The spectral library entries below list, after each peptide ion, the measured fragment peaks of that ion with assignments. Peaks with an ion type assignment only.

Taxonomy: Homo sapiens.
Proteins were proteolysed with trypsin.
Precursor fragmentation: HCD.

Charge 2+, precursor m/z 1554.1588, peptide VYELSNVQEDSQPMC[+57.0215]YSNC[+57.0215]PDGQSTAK
235.14[12] "a2"; 263.14[17] "b2"; 293.11[10] "internal-YE";
301.15[8] "internal-SNV"; 319.20[9] "y3"; 392.18[28] "b3";
414.24[6] "internal-LSNV"; 505.27[9] "b4"; 574.29[6] "b5-H2O";
591.31[40] "y6"; 688.33[9] "b6-H2O"; 689.32[13] "b6-NH3";
706.34[21] "b6"; 787.40[6] "b7-H2O"; 788.39[15] "b7-NH3";
803.39[75] "y8"; 805.41[37] "b7"; 916.44[7] "b8-NH3";
933.47[7] "b8"; 963.42[33] "y9"; 1077.46[18] "y10";
1164.50[41] "y11"; 1327.56[21] "y12"; 1487.59[22] "y13";
1697.68[7] "y15-H2O"; 1698.66[11] "y15-NH3"; 1715.68[100] "y15";
1826.71[7] "y16-NH3"; 1930.78[9] "y17"; 2045.81[8] "y18"
Est. probability: 99%

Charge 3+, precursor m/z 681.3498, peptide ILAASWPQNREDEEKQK
159.09[16] "imm(W)"; 185.13[5] "internal-LA"; 199.18[70] "a2";
227.18[46] "b2"; 257.16[7] "y2-H2O"; 258.14[14] "y2-NH3";
274.12[4] "internal-SW"; 275.17[12] "y2"; 298.21[14] "b3";
403.27[9] "y3"; 661.36[8] "y5"; 692.33[6] "y11-NH3(2+)";
700.84[40] "y11(2+)"; 793.89[14] "y12(2+)"; 837.40[30] "y13(2+)";
872.92[29] "y14(2+)"; 899.42[11] "y15-H2O(2+)"; 908.44[100] "y15(2+)";
964.97[22] "y16(2+)"
Est. probability: 99%